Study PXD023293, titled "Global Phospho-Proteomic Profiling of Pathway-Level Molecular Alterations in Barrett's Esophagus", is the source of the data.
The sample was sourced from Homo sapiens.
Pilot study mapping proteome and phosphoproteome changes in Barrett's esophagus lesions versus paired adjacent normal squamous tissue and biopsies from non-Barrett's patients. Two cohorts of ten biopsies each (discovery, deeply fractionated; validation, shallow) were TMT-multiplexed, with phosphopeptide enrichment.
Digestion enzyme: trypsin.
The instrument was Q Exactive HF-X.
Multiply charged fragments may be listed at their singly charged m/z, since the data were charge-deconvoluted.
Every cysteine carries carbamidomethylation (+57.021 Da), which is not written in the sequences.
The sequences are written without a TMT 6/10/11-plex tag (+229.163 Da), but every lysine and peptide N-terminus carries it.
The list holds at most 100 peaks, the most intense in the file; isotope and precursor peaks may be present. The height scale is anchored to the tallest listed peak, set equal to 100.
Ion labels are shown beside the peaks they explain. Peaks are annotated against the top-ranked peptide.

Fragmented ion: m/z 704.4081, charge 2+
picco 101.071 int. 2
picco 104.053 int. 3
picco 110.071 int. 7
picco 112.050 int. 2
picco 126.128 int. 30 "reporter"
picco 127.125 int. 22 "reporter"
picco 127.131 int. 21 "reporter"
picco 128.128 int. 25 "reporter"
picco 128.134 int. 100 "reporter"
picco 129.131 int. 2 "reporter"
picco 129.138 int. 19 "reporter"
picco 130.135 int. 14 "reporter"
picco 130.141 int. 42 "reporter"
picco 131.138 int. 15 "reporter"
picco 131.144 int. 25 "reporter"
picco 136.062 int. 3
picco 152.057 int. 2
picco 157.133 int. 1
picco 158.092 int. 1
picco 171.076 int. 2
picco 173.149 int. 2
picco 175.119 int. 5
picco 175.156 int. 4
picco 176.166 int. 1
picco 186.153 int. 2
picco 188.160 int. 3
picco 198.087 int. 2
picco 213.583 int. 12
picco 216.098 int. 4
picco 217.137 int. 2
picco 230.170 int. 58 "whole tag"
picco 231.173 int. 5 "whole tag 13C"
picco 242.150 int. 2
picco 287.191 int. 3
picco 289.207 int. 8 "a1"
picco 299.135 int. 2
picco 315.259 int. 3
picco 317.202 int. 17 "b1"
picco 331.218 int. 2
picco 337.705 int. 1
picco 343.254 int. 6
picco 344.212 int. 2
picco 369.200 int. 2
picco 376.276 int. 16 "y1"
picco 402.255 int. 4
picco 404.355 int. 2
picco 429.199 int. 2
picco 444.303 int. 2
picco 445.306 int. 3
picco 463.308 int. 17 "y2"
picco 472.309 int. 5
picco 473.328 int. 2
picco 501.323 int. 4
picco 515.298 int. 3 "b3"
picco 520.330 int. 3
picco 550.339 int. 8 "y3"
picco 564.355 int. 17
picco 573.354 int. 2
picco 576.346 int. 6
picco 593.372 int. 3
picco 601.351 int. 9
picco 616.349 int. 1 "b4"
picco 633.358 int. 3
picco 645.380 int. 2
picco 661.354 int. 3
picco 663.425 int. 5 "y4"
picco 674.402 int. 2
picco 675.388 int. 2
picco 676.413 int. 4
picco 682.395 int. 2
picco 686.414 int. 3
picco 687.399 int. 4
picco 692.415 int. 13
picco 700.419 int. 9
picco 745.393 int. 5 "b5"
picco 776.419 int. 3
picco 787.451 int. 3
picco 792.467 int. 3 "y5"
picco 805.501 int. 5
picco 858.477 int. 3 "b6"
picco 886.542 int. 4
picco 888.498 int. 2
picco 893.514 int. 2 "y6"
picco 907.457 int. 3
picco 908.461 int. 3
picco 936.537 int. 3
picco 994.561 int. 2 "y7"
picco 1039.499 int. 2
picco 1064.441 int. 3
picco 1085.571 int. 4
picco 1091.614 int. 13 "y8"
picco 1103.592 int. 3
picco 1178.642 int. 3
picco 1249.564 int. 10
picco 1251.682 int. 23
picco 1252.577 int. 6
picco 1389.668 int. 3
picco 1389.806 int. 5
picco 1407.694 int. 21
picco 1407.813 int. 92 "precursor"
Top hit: SPTTELSSK
Assignment confidence: 99%
Chemical formula: C55[13C]8H108N12[15N]2O21
Calculated mass: 1406.8023 Da
Matched intensity: 65%
Backbone bonds with an ion: 8 of 8
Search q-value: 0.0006
Source protein: WAS/WASL-interacting protein family member 3 (WIPF3, A6NGB9)
Residues: 383-391
Protein's organism: Homo sapiens
Stretches of unproven order: none